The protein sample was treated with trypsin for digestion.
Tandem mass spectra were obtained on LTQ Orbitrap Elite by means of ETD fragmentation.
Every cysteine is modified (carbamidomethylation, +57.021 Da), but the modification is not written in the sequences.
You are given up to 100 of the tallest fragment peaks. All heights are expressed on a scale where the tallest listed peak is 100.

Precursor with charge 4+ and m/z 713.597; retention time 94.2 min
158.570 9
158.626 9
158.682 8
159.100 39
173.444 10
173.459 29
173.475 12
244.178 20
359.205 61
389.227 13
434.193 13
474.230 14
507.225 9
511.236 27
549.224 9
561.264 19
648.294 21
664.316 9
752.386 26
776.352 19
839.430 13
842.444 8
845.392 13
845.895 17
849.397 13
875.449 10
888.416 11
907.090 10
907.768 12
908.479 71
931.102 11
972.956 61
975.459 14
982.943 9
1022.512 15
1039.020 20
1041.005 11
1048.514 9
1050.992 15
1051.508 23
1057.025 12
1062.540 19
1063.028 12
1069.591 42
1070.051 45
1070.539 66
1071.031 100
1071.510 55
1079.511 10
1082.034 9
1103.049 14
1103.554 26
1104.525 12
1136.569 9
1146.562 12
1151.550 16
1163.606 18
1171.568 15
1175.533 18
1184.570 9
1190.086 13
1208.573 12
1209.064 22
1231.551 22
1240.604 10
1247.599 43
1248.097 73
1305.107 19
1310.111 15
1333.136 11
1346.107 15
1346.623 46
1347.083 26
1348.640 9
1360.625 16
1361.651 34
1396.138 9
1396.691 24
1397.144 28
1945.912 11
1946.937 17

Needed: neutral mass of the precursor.
2850.359 Da, from (m/z − 1.00728) × 4.

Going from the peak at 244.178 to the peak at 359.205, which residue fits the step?
Peak-to-peak difference 115.027; matches aspartate (D), residue mass 115.027.

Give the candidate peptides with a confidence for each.
NGGQHAIGRTPGSWLQAEAAGQSSDDIK
Confidence: near certain, 99%

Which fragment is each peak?
244.178 = z2; 359.205 = z3; 474.230 = z4; 511.236 = c5; 561.264 = z5; 648.294 = z6; 664.316 = y6; 752.386 = c8; 776.352 = z7; 839.430 = c16++; 845.392 = z16++; 845.895 = z16++ 13C; 849.397 = y8; 907.768 = z27+++; 908.479 = c9; 972.956 = z19++; 975.459 = z10; 1039.020 = c21++; 1050.992 = z20++; 1079.511 = z21++; 1103.049 = c22++; 1103.554 = c22++ 13C; 1146.562 = c23++; 1163.606 = c12; 1171.568 = z23++; 1175.533 = z12; 1190.086 = c24++; 1247.599 = c25++; 1248.097 = c25++ 13C; 1305.107 = c26++; 1361.651 = c27++; 1945.912 = z19+H